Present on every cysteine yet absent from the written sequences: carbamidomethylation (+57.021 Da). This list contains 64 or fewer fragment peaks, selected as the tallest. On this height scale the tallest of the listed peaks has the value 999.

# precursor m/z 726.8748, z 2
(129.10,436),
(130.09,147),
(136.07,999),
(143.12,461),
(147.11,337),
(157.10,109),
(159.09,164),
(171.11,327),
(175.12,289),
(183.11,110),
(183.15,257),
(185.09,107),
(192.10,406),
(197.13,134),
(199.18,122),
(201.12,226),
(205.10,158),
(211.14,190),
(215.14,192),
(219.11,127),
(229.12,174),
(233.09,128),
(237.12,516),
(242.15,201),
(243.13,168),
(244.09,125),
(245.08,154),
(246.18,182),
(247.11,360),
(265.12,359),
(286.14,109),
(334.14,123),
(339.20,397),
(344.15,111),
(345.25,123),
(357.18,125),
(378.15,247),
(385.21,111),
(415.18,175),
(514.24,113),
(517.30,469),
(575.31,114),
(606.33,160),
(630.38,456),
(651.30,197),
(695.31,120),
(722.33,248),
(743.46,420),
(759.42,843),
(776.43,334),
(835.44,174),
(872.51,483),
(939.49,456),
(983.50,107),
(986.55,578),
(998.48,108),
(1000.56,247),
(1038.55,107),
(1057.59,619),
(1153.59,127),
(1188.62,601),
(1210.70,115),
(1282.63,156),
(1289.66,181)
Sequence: AVEDVYGLMQLSK (99%)
Elemental formula: C64H105N15O21S
Monoisotopic mass: 1451.7330 Da
Mass error: +1.4 ppm
Bonds covered: 7 of 12
Measured neutral mass: 1451.735 Da
Order not fixed by the main ion series: A1-V2, G7-L8, M9-S12
Annotated peaks: 129.10 = y1-H2O | 130.09 = y1-NH3 | 136.07 = immonium Y | 143.12 = a2 | 147.11 = y1 | 171.11 = b2 | 344.15 = int(VED) | 415.18 = b4 | 514.24 = b5 | 606.33 = y5 | 776.43 = y7 | 939.49 = y8 | 1038.55 = y9 | 1153.59 = y10 | 1282.63 = y11

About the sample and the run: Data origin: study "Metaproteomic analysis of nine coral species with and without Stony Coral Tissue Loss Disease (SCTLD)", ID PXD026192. Conditions of this sample: organism: Dichocoenia stokesii; material: coral nubbin (tissue with skeleton). Protein digestion was performed with trypsin. For these measurements the instrument was Orbitrap Fusion Lumos.